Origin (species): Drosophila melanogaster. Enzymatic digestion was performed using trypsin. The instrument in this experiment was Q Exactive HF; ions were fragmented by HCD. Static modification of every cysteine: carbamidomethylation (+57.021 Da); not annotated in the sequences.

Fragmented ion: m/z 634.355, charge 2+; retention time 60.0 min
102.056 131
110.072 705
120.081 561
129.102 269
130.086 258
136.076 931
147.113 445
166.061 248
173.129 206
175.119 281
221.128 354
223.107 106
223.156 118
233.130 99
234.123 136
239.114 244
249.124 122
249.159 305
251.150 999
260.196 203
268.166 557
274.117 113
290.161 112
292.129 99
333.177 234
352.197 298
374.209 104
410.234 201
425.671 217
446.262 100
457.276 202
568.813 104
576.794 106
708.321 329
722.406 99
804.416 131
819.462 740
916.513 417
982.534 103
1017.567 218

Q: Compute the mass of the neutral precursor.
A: First m/z − 1.00728, then × 2: 1266.695 Da.

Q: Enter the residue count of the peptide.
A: Its length is 11 residues.

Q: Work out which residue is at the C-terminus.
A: K, that is, lysine.

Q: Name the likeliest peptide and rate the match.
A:
1. LHTPDMISLLK (prob. 90%)

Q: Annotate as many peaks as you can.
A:
  110.072 immonium H
  129.102 y1-H2O
  130.086 y1-NH3
  147.113 y1
  223.156 a2
  239.114 HT internal
  251.150 b2
  260.196 y2
  352.197 b3
  410.234 y7 2+
  568.813 y10-H2O 2+
  819.462 y7
  916.513 y8
  1017.567 y9